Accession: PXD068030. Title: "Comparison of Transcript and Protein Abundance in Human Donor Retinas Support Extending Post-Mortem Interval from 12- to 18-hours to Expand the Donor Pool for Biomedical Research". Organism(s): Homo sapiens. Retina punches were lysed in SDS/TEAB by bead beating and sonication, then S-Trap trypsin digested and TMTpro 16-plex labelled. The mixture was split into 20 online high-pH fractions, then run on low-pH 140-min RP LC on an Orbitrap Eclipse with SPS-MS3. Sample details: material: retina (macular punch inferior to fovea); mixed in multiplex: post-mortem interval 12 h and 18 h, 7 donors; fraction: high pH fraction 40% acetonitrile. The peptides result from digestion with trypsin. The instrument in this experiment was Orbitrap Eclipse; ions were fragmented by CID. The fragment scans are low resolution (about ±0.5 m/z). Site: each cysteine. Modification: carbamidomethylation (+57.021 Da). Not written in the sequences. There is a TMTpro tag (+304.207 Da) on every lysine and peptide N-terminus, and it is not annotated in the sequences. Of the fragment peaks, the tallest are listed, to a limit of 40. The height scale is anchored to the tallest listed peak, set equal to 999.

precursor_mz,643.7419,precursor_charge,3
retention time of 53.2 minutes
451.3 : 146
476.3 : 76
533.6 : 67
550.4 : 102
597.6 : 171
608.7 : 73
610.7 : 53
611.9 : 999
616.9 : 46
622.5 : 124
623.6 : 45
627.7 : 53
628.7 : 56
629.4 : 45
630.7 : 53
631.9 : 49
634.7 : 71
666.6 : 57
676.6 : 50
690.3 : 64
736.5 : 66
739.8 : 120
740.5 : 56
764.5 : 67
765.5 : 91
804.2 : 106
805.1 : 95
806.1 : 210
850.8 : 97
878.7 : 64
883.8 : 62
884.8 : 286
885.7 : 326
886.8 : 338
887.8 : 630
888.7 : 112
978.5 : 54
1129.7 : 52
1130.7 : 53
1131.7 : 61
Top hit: KTINQWVK (0.90)
Monoisotopic mass: 1928.2029 Da
Precursor error: +0.5 ppm
Matched intensity: 12%
Cleavages seen: 4 of 7
Protein match: Leukocyte elastase inhibitor (SERPINB1, P30740)
Position in protein: 130-137
Taxon: Homo sapiens
Residues the ladder does not order: K1-I3, N4-Q5
Labelled peaks:
451.3,y1
550.4,y2
597.6,b5++
736.5,y3
739.8,b7++
978.5,y5